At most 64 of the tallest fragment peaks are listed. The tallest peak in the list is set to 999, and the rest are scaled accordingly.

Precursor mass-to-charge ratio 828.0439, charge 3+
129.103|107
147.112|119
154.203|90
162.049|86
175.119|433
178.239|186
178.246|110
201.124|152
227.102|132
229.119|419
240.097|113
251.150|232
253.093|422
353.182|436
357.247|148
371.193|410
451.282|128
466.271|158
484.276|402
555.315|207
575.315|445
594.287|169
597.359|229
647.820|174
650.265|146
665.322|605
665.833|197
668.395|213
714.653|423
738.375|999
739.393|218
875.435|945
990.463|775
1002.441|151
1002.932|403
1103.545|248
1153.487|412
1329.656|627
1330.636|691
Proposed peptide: VELHDWDEEPELDHYSIAER - 99%
Molecular formula: C109H156N28O39; Mass error: +0.6 ppm; Share of listed intensity explained: 57%; Bond coverage: 10 of 19; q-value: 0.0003; Organism: Trichoplusia ni; Neutral mass: 2481.110 Da; Order not shown by the fragments: V1-E2, L3-H4, W6-E9, P10-E11, S16-E19
Explained peaks: 738.375 [y6] | 875.435 [y7] | 990.463 [y8] | 1329.656 [y11] | 665.322 [y11(2+)] | 575.315 [y5] | 175.119 [y1] | 253.093 [int. HD] | 229.119 [b2] | 1153.487 [b9] | 1103.545 [y9] | 251.150 [int. LH] | 594.287 [b5] | 201.124 [a2] | 1002.441 [y16(2+)] | 227.102 [int. EP]

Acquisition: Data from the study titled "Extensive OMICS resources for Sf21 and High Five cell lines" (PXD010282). The study's record names Spodoptera frugiperda and Trichoplusia ni. Conditions of this sample: strain: High Five; material: cells; extract: tryptic peptides, high pH reversed-phase prefractionated; method: MaxQuant Andromeda peak list, HCD FTMS. Digestion was done with trypsin. These are deconvoluted peaks, so an ion of higher charge, the precursor included, can appear at its 1+ m/z.